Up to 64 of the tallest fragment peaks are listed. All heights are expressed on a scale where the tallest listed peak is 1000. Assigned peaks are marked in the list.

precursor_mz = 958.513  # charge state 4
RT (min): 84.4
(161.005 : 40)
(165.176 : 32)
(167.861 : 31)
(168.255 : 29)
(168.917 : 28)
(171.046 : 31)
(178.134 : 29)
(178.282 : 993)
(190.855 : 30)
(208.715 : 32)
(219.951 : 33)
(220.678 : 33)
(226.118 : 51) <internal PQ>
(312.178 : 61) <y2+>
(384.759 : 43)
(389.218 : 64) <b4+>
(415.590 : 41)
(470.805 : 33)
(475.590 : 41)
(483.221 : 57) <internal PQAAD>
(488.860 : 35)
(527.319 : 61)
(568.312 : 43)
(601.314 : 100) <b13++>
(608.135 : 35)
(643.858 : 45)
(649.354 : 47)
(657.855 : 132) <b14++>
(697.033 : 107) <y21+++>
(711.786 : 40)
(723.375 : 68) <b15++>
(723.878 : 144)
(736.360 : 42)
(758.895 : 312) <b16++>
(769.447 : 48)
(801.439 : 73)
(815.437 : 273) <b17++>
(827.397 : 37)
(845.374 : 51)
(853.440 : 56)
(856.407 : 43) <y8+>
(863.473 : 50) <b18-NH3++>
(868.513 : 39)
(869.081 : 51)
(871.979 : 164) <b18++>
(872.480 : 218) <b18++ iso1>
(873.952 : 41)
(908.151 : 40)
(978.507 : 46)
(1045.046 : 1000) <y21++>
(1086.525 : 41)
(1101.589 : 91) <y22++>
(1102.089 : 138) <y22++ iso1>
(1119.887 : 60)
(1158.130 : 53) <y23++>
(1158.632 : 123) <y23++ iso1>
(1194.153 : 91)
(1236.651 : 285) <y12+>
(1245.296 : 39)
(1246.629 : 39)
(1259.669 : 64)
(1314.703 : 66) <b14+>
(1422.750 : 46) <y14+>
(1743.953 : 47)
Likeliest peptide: GAFLPSKGESAVGLMALIPQAADALSVPVIAAGGMIDHR
Chance of being right: 90%
Molecular formula: C170H280N46O50S2 | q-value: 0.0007 | Species: Bacillus subtilis | Measured neutral mass: 3830.023 Da | Residues whose order the peaks leave open: G1-L4, P5-G13, P19-L25, S26-V27, P28-A31, A32-D37, H38-R39

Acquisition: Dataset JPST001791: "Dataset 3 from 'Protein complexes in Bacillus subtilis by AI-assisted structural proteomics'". Sampled organism(s): Bacillus subtilis subsp. subtilis str. 168. Experimental condition: strain: 168; material: cells, soluble proteome; treatment: in-cell crosslinking with DSSO; extract: crosslinked peptides enriched by cation exchange and size exclusion chromatography. For digestion, trypsin was used. MS instrument: Orbitrap Fusion Lumos.